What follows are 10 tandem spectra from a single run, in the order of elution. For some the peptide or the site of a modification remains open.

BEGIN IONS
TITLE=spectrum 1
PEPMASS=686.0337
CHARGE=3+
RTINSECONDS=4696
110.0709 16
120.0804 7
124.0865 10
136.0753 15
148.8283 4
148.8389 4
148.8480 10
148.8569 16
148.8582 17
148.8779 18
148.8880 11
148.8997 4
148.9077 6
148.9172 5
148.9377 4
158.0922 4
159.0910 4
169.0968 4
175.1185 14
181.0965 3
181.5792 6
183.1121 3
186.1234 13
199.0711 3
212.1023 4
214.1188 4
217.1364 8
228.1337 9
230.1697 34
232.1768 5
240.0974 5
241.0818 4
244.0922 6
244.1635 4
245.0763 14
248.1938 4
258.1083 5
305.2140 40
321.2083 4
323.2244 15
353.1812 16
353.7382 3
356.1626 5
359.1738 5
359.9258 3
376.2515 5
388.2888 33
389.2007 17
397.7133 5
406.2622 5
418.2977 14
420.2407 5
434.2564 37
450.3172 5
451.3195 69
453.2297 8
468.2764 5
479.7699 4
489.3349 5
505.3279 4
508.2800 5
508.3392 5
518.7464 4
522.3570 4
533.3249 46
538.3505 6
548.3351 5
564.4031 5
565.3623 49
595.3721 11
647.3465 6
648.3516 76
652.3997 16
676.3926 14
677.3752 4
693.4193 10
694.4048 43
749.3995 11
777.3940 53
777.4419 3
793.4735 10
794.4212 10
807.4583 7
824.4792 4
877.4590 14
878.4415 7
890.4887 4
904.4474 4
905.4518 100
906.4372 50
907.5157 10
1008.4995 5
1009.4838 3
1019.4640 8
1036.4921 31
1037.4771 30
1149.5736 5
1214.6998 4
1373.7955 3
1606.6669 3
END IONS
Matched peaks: {"y1 +K[+304.2071]": 451.3195, "y2 +N": 565.3623, "y3 +Q[+0.9840]": 694.4048, "y4 +V": 793.4735, "y5 +N": 907.5157, "b1 +[+304.2071]-E": 434.2564, "b2 +V": 533.3249, "b3 +D": 648.3516, "b4 +E": 777.3940, "b5 +Q": 905.4518, "b6 +M": 1036.4921, "b7 +L": 1149.5736, "y2-17": 548.3351, "y3-18": 676.3926, "y3-17": 677.3752, "y5-17": 890.4887, "b6-17": 1019.4640, "a1": 406.2622, "a2": 505.3279, "a4": 749.3995, "a5": 877.4590, "a6": 1008.4995, "internal NV-28": 186.1234, "internal NV": 214.1188, "internal LN": 228.1337, "internal EQ-18": 240.0974, "internal Q[+0.9840]N": 244.0922, "internal DE": 245.0763, "internal EQ": 258.1083, "internal MLN": 359.1738, "whole tag": 305.2140}
Ranking:
* [+304.2071]-EVDEQMLNVQ[+0.9840]NK[+304.2071], very likely, 95%
Mods: a TMTpro tag on the N-terminus, deamidation on Q10 and a TMTpro tag on K12; Chemical formula: C75[13C]14H148N18[15N]4O30S; Theoretical neutral mass: 2055.0804 Da; Mass error: -0.5 ppm

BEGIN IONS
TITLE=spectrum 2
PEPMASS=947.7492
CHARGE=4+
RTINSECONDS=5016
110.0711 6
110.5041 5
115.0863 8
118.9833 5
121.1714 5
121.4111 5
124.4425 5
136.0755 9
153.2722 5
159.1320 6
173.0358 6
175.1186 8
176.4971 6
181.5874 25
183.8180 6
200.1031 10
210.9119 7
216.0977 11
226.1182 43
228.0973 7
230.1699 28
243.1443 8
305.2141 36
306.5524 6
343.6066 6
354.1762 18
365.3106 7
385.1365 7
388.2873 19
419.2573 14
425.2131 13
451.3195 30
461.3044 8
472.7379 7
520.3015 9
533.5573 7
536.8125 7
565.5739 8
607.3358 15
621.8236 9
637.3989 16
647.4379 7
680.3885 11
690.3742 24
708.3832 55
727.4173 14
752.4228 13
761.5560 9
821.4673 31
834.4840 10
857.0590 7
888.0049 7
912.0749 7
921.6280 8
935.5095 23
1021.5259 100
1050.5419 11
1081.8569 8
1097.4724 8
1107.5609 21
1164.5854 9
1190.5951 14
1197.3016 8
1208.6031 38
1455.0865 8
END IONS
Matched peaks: {"y1 +K[+304.2071]": 451.3195, "y2 +W": 637.3989, "y3 +D": 752.4228, "y6 +PGD": 1021.5259, "y7^2 +K[+304.2071]": 727.4173, "y9^2 +TI": 834.4840, "b1 +[+304.2071]-N": 419.2573, "b2 +T": 520.3015, "b3 +S": 607.3358, "b4 +T": 708.3832, "b5 +I": 821.4673, "b6 +N": 935.5095, "b7 +N[+0.9840]": 1050.5419, "b8 +G": 1107.5609, "b9 +T": 1208.6031, "b4-18": 690.3742, "b9-18": 1190.5951, "a4": 680.3885, "internal QA": 200.1031, "internal QS": 216.0977, "internal PQ": 226.1182, "internal PQQ": 354.1762, "internal PGDD": 385.1365, "internal PQQA": 425.2131, "internal TIK[+304.2071]": 647.4379, "whole tag": 305.2141}
Ranking:
* [+304.2071]-NTSTINN[+0.9840]GTPQQAQSMAATIK[+304.2071]PGDDWK[+304.2071], near certain, 98%
Mods: a TMTpro tag on the N-terminus, deamidation on N7, a TMTpro tag on K21 and a TMTpro tag on K27; Chemical formula: C144[13C]21H266N38[15N]6O54S; Theoretical neutral mass: 3786.9668 Da; Mass error: +0.2 ppm

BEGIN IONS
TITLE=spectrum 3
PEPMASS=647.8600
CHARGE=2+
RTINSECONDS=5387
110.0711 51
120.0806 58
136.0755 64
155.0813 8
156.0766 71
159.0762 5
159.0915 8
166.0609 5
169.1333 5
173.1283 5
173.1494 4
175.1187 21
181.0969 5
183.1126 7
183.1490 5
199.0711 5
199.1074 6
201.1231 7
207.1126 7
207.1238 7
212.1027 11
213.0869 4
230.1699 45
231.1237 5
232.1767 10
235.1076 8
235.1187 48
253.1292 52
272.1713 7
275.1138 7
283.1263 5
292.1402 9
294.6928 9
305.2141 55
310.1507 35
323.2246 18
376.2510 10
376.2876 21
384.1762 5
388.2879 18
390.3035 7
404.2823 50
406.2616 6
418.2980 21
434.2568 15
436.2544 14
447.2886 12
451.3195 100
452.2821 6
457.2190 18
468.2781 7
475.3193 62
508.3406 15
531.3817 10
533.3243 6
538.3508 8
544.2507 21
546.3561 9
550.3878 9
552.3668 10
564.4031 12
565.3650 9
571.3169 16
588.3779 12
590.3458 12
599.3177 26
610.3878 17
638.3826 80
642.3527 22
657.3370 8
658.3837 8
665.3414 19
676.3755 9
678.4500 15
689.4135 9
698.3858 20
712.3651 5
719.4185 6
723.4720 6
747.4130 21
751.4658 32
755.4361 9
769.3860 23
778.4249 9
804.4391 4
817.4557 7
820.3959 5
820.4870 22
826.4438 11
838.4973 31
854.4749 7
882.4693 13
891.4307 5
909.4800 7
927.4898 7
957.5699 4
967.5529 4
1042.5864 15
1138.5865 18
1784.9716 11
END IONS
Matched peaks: {"y1 +H": 156.0766, "y2 +P": 253.1292, "y3 +G": 310.1507, "y4 +F": 457.2190, "y5 +S": 544.2507, "y6 +I": 657.3370, "y7 +Y": 820.3959, "y8 +A": 891.4307, "b1 +[+304.2071]-V": 404.2823, "b2 +A": 475.3193, "b3 +Y": 638.3826, "b4 +I": 751.4658, "b5 +S": 838.4973, "b7 +FG": 1042.5864, "y2-18": 235.1187, "y3-18": 292.1402, "b5-18": 820.4870, "b6-18": 967.5529, "a1": 376.2876, "a3": 610.3878, "a4": 723.4720, "internal GP": 155.0813, "internal IS-28": 173.1283, "internal IS-18": 183.1126, "internal IS": 201.1231, "internal AY-28": 207.1126, "internal AY": 235.1076, "Imm-H": 110.0711, "Imm-F": 120.0806, "Imm-Y": 136.0755, "whole tag": 305.2141}
Ranking:
* [+304.2071]-VAYISFGPH, near certain, 99%
Mods: a TMTpro tag on the N-terminus; Chemical formula: C56[13C]7H92N12[15N]2O15; Theoretical neutral mass: 1293.7042 Da; Mass error: +1.0 ppm

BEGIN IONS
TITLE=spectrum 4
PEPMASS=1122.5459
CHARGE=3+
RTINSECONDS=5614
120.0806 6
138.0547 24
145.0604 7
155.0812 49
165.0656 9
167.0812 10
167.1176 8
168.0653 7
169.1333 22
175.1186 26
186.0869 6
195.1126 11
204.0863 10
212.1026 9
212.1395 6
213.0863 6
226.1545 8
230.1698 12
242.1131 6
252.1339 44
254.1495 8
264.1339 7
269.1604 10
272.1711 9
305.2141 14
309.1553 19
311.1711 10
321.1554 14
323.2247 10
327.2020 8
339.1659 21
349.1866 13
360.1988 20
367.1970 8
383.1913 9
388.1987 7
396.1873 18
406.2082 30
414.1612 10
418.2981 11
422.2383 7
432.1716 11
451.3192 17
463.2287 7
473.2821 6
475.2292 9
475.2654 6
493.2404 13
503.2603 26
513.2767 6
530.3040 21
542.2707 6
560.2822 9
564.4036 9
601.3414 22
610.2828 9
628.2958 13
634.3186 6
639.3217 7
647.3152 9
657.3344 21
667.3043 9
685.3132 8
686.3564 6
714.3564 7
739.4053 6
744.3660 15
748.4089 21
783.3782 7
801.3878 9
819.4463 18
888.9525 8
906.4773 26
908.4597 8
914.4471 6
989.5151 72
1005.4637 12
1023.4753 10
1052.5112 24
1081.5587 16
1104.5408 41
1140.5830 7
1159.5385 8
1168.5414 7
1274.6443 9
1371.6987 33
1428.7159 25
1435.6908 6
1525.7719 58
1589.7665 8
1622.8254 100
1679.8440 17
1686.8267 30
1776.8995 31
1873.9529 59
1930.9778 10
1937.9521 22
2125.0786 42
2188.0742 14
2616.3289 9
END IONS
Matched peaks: {"y1 +R": 175.1186, "y3 +GQ": 360.1988, "y4 +L": 473.2821, "y5 +G": 530.3040, "y6 +A": 601.3414, "y7 +F": 748.4089, "y8 +A": 819.4463, "y9 +S": 906.4773, "y11 +DM[+15.9949]": 1168.5414, "y14 +PGI": 1435.6908, "y16 +PG": 1589.7665, "y17 +P": 1686.8267, "y20 +PPG": 1937.9521, "b2 +SG": 145.0604, "b5 +ETG": 432.1716, "b7 +PV": 628.2958, "b8 +G": 685.3132, "b12": 1023.4753, "y5-17": 513.2767, "y10-64": 989.5151, "y11-64": 1104.5408, "y13-64": 1274.6443, "y14-64": 1371.6987, "y15-64": 1428.7159, "y16-64": 1525.7719, "y17-64": 1622.8254, "y18-64": 1679.8440, "y19-64": 1776.8995, "y20-64": 1873.9529, "y21-64": 1930.9778, "y23-64": 2125.0786, "b5-18": 414.1612, "b7-18": 610.2828, "b8-18": 667.3043, "b12-18": 1005.4637, "b14-18": 1159.5385, "internal GPG": 212.1026, "internal PGS": 242.1131, "internal GPP": 252.1339, "internal GPV": 254.1495, "internal GPPG": 309.1553, "internal GPVG": 311.1711, "internal PPGS": 339.1659, "internal PGPP": 349.1866, "internal PGID": 383.1913, "internal PGSPG": 396.1873, "internal PGPPG": 406.2082, "internal PGPGI": 422.2383, "internal PPGSPG": 493.2404, "internal PGPPGP": 503.2603, "Imm-F": 120.0806}
Ranking:
* SGETGPVGPPGSPGPPGPPGPPGPGIDM[+15.9949]SAFAGLGQR, very likely, 95%
* SGETGPVGPPGSPGPPGPPGPPGP[+15.9949]GIDMSAFAGLGQR, long shot, 5%
Localization is not certain.
Mods: oxidation on M28; Chemical formula: C147H225N41O48S; Theoretical neutral mass: 3364.6146 Da; Mass error: +0.4 ppm

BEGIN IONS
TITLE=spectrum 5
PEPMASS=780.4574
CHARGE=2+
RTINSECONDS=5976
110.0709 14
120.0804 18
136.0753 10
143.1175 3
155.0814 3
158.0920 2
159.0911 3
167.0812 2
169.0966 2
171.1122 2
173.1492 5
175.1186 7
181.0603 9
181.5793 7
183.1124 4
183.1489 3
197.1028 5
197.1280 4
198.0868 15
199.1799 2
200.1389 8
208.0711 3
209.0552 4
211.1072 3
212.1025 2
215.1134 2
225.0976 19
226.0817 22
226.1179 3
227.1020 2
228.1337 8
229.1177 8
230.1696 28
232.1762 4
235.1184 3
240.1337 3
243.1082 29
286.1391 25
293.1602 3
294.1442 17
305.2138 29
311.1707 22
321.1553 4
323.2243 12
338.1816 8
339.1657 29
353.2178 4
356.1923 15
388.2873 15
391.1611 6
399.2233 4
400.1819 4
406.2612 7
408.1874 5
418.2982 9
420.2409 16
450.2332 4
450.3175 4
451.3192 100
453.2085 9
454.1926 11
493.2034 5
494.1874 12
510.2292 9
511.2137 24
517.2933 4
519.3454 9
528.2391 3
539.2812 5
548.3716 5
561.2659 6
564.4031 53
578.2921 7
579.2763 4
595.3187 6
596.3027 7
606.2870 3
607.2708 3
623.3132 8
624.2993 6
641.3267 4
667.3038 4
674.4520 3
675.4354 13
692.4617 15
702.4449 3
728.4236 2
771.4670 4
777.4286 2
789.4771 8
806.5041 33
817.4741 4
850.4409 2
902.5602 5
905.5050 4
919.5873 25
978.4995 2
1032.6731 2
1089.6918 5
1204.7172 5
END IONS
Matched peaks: {"y1 +K[+304.2071]": 451.3192, "y2 +L": 564.4031, "y3 +Q": 692.4617, "y4 +N": 806.5041, "y5 +L": 919.5873, "y6 +L": 1032.6731, "y7 +G": 1089.6918, "y8 +D": 1204.7172, "b2 +QN": 243.1082, "b3 +L": 356.1923, "b5 +DG": 528.2391, "b6 +L": 641.3267, "y3-18": 674.4520, "y3-17": 675.4354, "y4-17": 789.4771, "y5-17": 902.5602, "b2-18": 225.0976, "b2-17": 226.0817, "b3-18": 338.1816, "b3-17": 339.1657, "b4-18": 453.2085, "b4-17": 454.1926, "b5-18": 510.2292, "b5-17": 511.2137, "b6-18": 623.3132, "b6-17": 624.2993, "b8-18": 850.4409, "b9-18": 978.4995, "a2": 215.1134, "internal GL-28": 143.1175, "internal GL": 171.1122, "internal NL-28": 200.1389, "internal NL": 228.1337, "internal LD": 229.1177, "internal LDG": 286.1391, "internal LDGL": 399.2233, "internal NLDG": 400.1819, "whole tag": 305.2138}
Ranking:
* QNLDGLLNQLK[+304.2071], near certain, 99%
Mods: a TMTpro tag on K11; Chemical formula: C62[13C]7H119N17[15N]2O21; Theoretical neutral mass: 1558.9003 Da; Mass error: -0.1 ppm

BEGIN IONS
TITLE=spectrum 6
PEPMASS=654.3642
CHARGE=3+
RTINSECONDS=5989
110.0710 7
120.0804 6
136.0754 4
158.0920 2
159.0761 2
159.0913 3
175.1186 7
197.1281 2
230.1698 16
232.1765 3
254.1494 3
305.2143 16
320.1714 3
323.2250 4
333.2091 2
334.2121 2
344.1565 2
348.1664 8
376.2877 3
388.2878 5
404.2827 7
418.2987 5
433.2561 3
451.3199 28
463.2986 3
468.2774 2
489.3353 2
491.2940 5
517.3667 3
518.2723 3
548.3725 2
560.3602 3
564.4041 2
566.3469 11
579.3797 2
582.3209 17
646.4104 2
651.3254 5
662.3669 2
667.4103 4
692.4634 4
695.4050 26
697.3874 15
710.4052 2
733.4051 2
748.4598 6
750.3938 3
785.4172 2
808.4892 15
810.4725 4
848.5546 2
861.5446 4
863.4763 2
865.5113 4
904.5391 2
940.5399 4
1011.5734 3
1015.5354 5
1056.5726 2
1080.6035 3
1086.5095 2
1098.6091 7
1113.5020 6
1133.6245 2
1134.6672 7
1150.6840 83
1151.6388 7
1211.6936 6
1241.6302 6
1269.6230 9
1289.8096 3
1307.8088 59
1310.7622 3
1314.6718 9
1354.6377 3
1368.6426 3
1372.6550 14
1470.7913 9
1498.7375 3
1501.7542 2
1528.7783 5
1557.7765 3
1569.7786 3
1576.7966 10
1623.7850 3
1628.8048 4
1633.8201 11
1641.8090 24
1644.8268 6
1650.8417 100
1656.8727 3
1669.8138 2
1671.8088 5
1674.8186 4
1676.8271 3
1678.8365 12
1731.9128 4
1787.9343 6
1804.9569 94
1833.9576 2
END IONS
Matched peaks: {"y1 +K[+304.2071]": 451.3199, "y2 +Q": 579.3797, "y3 +I": 692.4634, "y5 +PE[+21.9819]": 940.5399, "y6 +A": 1011.5734, "y7 +S": 1098.6091, "y8 +L": 1211.6936, "y9 +V": 1310.7622, "y10 +C[+57.0215]": 1470.7913, "b1 +[+304.2071]-W": 491.2940, "b2 +C[+57.0215]": 651.3254, "b3 +V": 750.3938, "b4 +L": 863.4763, "b8": 1269.6230, "y7-18": 1080.6035, "a1": 463.2986, "a8": 1241.6302, "Imm-W": 159.0913, "whole tag": 305.2143}
Ranking:
* [+304.2071]-WC[+57.0215]VLSAPEIQK[+304.2071] and a sodium ion in place of a proton (+21.982 Da), position not fixed by the fragments, toss-up, 40%

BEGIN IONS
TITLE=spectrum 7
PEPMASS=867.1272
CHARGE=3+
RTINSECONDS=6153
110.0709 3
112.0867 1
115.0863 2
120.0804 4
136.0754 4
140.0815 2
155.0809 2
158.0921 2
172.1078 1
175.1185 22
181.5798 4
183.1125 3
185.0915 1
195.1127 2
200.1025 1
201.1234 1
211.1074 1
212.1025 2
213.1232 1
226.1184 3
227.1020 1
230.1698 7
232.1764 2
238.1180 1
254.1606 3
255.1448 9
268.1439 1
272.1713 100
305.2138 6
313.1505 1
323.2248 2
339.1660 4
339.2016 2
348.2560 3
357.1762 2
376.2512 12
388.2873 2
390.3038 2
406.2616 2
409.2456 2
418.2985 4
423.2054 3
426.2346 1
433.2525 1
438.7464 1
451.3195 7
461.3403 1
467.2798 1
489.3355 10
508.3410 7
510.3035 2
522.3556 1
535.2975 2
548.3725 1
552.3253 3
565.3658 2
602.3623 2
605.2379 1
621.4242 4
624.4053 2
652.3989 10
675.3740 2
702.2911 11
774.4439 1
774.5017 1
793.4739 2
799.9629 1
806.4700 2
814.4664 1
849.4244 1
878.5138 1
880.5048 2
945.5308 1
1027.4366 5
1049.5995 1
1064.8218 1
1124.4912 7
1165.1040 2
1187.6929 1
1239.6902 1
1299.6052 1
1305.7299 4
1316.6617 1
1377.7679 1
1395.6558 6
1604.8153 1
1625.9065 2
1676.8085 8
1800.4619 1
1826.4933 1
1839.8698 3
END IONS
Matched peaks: {"y1 +R": 175.1185, "y2 +P": 272.1713, "y12": 1395.6558, "b1 +[+304.2071]-A": 376.2512, "b2 +L": 489.3355, "b3 +Y": 652.3989, "b5 +PG": 806.4700, "b9^2": 602.3623, "b13": 1625.9065, "y1-17": 158.0921, "y2-18": 254.1606, "y2-17": 255.1448, "a1": 348.2560, "a2": 461.3403, "a3": 624.4053, "internal PG": 155.0809, "internal PP": 195.1127, "internal PGA": 226.1184, "internal PGAL": 339.2016, "internal PPPM": 423.2054, "internal PGALGR": 552.3253, "internal PMNFD": 605.2379, "internal PPMNFD": 702.2911, "Imm-R-17": 112.0867, "Imm-F": 120.0804, "Imm-Y": 136.0754, "whole tag": 305.2138}
Ranking:
* [+304.2071]-ALYPGALGRPPPMPPMNFDPR at M+1, very likely, 90%
Mods: a TMTpro tag on the N-terminus; Chemical formula: C113[13C]7H185N29[15N]2O29S2; Theoretical neutral mass: 2597.3571 Da

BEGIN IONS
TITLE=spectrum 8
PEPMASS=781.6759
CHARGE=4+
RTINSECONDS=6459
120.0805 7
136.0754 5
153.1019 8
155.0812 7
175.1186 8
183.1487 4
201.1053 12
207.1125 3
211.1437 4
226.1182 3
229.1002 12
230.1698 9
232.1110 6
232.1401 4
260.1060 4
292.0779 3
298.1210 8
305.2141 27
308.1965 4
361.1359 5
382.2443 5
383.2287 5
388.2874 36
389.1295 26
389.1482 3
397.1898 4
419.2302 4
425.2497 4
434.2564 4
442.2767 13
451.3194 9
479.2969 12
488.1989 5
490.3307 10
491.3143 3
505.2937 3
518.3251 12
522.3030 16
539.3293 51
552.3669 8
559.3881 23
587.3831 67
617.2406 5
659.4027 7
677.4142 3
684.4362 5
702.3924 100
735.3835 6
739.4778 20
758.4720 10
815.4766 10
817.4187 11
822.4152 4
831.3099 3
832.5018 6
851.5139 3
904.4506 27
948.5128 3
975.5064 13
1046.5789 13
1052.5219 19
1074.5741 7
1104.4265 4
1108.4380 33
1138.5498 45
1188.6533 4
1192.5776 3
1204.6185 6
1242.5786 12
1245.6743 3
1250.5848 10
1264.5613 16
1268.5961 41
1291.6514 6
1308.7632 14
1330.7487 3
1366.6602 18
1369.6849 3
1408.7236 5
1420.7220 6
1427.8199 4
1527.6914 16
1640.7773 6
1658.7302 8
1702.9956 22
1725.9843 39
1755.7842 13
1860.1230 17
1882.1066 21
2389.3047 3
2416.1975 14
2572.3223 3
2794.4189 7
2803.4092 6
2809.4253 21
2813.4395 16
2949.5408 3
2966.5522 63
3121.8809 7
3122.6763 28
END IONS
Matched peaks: {"y1 +K[+304.2071]": 451.3194, "y2 +T": 552.3669, "y7^2": 522.3030, "y14": 1882.1066, "y19": 2389.3047, "b1 +[+304.2071]-E": 434.2564, "b2 +A": 505.2937, "b4 +TE": 735.3835, "b5 +S": 822.4152, "b9": 1242.5786, "b21": 2572.3223, "Imm-F": 120.0805, "Imm-Y": 136.0754, "whole tag": 305.2141}
Ranking:
* [+304.2071]-EATESFASDPILYRPVAVALDTK[+304.2071] plus a sodium ion in place of a proton (+21.982 Da), site not determined, toss-up, 40%

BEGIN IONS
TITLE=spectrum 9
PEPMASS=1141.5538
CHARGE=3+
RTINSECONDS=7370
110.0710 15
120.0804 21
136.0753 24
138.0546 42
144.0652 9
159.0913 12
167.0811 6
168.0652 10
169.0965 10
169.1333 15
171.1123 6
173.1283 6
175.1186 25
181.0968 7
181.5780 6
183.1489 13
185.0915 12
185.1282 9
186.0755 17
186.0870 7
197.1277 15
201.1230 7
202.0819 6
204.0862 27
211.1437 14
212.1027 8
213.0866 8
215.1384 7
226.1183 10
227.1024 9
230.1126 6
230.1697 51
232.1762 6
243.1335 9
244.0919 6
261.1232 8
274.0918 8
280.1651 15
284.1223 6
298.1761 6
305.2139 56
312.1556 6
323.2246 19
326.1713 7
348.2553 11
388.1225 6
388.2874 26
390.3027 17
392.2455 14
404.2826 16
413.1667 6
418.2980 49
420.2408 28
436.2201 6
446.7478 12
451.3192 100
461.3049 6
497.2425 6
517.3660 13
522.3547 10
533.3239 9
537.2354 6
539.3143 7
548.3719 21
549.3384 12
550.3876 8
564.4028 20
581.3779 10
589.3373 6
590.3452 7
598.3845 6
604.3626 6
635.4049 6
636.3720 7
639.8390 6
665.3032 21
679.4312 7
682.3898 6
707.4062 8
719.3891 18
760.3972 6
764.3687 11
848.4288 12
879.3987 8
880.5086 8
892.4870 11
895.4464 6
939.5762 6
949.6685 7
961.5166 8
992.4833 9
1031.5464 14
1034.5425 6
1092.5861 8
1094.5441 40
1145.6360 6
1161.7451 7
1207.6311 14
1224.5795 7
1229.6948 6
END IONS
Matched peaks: {"y1 +R": 175.1186, "y6": 665.3032, "y7 +V": 764.3687, "y8 +D": 879.3987, "y9 +I": 992.4833, "b1 +[+304.2071]-L": 418.2980, "b2 +M": 549.3384, "b3 +S": 636.3720, "b4 +A": 707.4062, "b6 +NA": 892.4870, "b8 +SD": 1094.5441, "b9 +L": 1207.6311, "b7-18": 961.5166, "a1": 390.3027, "Imm-F": 120.0804, "whole tag": 305.2139}
Ranking:
* [+304.2071]-LMSANASDLPLSIEC[+57.0215]FM[+15.9949]NDIDVSGTMNR at M+1, likely, 80%
* [+304.2071]-LMSANASDLP[+15.9949]LSIEC[+57.0215]FMNDIDVSGTMNR at M+1, long shot, 5%
Localization is not certain.

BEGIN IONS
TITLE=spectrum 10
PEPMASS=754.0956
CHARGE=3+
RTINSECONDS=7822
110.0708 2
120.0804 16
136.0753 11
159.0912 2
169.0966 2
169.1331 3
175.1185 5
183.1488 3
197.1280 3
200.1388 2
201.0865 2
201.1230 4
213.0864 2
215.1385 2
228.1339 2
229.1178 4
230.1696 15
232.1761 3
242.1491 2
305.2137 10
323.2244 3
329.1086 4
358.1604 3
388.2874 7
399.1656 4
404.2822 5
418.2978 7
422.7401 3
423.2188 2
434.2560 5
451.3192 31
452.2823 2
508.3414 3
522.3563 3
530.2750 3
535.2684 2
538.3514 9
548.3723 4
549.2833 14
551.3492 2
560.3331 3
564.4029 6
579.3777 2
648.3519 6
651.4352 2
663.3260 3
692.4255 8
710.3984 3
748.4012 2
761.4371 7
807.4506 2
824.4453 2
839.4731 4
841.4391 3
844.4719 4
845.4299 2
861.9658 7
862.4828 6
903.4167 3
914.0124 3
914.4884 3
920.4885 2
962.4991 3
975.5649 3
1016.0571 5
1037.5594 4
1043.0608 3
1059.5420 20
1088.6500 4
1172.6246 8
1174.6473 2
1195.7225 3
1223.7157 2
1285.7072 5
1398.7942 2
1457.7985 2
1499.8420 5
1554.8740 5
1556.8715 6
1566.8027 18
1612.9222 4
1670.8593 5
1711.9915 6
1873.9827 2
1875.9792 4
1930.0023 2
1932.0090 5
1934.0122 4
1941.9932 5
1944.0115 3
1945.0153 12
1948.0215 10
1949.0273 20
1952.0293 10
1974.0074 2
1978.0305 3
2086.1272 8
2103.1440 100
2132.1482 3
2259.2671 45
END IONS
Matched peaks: nothing assigned
Ranking: not identified

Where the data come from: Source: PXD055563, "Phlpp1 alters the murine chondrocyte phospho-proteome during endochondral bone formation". Material from Mus musculus was analysed. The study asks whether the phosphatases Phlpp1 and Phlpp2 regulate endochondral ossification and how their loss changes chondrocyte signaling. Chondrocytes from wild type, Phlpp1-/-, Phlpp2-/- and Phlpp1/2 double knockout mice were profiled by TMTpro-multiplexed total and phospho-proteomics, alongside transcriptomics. The sample: material: chondrocytes; extract: total protein (unenriched); fraction: 04. The digest was prepared with trypsin. The measurements were made on Orbitrap Fusion Lumos.